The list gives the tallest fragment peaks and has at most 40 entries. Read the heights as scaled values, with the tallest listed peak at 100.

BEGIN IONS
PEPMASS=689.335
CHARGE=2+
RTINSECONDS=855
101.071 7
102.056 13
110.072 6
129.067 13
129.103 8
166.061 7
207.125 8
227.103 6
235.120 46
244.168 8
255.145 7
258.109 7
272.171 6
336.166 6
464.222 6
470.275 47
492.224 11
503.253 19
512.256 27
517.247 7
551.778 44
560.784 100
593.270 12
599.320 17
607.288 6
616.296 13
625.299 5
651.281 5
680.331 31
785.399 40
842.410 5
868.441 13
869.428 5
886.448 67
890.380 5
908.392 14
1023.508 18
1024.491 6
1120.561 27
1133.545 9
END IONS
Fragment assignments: 272.171 is y2 +PR, 470.275 is y4 +PT, 599.320 is y5 +E, 785.399 is y6 +W, 886.448 is y7 +T, 1023.508 is y8 +H, 512.256 is y8^2, 1120.561 is y9 +P, 560.784 is y9^2, 625.299 is y10^2 +E, 129.067 is b2 +GA, 258.109 is b3 +E, 492.224 is b5 +PH, 593.270 is b6 +T, 908.392 is b8 +WE, 255.145 is y2-17, 868.441 is y7-18, 869.428 is y7-17, 503.253 is y8-18^2, 551.778 is y9-18^2, 616.296 is y10-18^2, 890.380 is b8-18, 101.071 is a2, 680.331 is precursor-18^2, 207.125 is int(PH-28), 227.103 is int(EP), 235.120 is int(PH), 336.166 is int(PHT), 102.056 is immonium E, 110.072 is immonium H
Top candidate: GAEPHTWEPTPR
Assignment confidence: confident
Other possibilities: none close
Elemental formula: C61H88N18O19
Monoisotopic mass: 1376.6473 Da
Share of listed intensity explained: 90%
Bond coverage: 8 of 11
Measured neutral mass: 1376.655 Da

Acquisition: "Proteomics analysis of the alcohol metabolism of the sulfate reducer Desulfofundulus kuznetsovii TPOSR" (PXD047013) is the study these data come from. The material is from Desulfofundulus sp. TPOSR. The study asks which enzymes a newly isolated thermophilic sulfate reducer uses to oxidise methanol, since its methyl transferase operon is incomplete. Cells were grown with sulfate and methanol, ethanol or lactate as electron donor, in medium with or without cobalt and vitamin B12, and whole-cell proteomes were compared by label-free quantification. Sample details: strain: TPOSR (DSM 110707); genome: GCF_011393055.1; material: cells; treatment: methanol (20 mM) as electron donor; time: mid-exponential phase. Digestion of the proteins employed trypsin. Acquisition details: instrument Orbitrap Exploris 480, fragmentation HCD.